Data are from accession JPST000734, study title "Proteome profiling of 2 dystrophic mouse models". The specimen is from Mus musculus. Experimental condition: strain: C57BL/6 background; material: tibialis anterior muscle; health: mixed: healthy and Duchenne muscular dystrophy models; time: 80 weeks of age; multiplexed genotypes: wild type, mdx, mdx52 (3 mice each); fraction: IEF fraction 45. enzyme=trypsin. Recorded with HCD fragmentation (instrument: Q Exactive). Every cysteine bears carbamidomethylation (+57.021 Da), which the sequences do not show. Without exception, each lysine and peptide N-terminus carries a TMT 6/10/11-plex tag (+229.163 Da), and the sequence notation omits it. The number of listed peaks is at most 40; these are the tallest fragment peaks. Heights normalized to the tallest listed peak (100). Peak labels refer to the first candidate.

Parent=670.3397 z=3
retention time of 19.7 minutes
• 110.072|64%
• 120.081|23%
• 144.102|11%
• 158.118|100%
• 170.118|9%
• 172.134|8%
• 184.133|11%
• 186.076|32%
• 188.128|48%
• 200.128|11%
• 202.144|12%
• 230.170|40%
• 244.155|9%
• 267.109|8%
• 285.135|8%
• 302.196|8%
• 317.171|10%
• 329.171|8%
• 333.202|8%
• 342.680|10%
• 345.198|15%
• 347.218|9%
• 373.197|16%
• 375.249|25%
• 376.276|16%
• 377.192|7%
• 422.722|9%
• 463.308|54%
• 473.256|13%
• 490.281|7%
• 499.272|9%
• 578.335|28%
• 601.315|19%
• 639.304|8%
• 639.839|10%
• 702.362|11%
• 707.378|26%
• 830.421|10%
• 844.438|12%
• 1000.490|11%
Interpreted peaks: 110.072 is Imm-H, 120.081 is Imm-F, 230.170 is tag ion, 267.109 is HE internal, 285.135 is FH internal, 345.198 is b1, 376.276 is y1, 422.722 is y5^2+, 463.308 is y2, 473.256 is b2, 578.335 is y3, 601.315 is b3, 702.362 is b4, 707.378 is y4, 830.421 is b5, 844.438 is y5, 1000.490 is b7-H2O
Match: DQQTQTSFHEDSK
Reliability: 0.99
Theoretical neutral mass: 2007.9903 Da | Error: +3.4 ppm | Explained intensity: 49% | Cleavages seen: 10 of 12 | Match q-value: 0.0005 | Protein match: Junctional cadherin 5-associated protein (Jcad, Q5DTX6) | Location: 687-699 | Protein's organism: Mus musculus | Order taken from the database: T6-F8